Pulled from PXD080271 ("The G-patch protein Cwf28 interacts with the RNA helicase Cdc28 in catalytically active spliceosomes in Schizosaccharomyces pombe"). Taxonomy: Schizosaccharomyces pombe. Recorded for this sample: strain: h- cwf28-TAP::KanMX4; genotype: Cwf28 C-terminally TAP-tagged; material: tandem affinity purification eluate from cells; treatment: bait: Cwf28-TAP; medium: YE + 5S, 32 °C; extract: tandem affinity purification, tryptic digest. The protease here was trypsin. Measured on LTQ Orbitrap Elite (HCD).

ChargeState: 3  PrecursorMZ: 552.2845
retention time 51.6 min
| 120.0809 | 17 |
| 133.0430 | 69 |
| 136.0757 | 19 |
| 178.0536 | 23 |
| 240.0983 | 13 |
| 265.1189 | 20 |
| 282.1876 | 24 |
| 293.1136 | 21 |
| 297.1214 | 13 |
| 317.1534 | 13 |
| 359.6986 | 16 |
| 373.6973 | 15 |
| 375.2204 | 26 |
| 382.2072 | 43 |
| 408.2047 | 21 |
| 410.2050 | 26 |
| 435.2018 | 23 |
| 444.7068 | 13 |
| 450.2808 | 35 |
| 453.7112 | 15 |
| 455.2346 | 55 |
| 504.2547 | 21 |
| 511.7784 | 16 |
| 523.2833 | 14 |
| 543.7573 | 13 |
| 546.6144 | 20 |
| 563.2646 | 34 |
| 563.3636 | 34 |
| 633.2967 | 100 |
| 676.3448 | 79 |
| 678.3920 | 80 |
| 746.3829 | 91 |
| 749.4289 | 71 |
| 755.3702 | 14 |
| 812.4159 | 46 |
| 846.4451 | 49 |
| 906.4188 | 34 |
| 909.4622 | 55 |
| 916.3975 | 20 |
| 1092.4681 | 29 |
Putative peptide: ARFEELC[Carbamidomethyl]ADLFRK
P(correct): 99%
Other possibilities: none found
Modifications: carbamidomethylation on C7 | Elemental formula: C73H115N21O21S | Precursor error: +1.2 ppm | Cleavages seen: 8 of 12 | Neutral mass: 1653.832 Da
What each peak is:
633.2967 → b5
746.3829 → b6
678.3920 → y5
749.4289 → y6
133.0430 → immonium C(cam)
455.2346 → y7++
909.4622 → y7
450.2808 → y3
906.4188 → b7
563.3636 → y4
1092.4681 → b9
375.2204 → b3
282.1876 → y4++
504.2547 → b4
546.6144 → parent-NH3+++
120.0809 → immonium F
511.7784 → y8++
453.7112 → b7++
373.6973 → b6++
444.7068 → b7-H2O++
317.1534 → b5++